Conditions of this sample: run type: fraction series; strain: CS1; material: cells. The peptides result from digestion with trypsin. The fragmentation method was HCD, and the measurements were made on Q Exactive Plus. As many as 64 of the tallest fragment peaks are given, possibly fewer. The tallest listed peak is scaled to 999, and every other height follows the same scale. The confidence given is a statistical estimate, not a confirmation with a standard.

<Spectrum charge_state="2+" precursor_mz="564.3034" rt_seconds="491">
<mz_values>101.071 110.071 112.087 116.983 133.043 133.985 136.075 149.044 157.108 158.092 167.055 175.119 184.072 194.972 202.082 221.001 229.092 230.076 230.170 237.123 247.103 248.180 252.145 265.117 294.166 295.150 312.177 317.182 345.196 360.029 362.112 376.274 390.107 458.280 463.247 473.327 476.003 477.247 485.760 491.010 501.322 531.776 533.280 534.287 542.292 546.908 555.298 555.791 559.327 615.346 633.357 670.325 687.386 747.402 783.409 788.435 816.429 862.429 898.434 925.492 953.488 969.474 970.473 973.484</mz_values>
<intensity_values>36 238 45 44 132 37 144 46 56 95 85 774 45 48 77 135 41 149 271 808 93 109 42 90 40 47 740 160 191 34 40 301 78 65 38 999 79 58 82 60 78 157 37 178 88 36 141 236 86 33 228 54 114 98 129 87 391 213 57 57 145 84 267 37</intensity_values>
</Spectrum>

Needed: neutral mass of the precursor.
Applying (m/z − 1.00728) × 2 yields 1126.592 Da.

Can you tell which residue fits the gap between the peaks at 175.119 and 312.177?
The residue matching the gap of 137.058 is histidine (H), residue mass 137.059.

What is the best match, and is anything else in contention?
[TMT6plex]-DLTQEHR
Est. probability: 0.99

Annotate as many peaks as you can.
{"Imm-Q": 101.071, "Imm-H": 110.071, "Imm-R-NH3": 112.087, "y1-H2O": 157.108, "y1-NH3": 158.092, "y1": 175.119, "cleaved tag": 230.170, "y2-H2O": 294.166, "y2-NH3": 295.150, "y2": 312.177, "b1": 345.196, "b2": 458.280, "b6^2+": 477.247, "parent-H2O^2+": 555.298, "parent-NH3^2+": 555.791, "b3": 559.327, "y5": 670.325, "b4": 687.386, "y6": 783.409, "a5": 788.435, "b5": 816.429, "a6": 925.492, "b6": 953.488}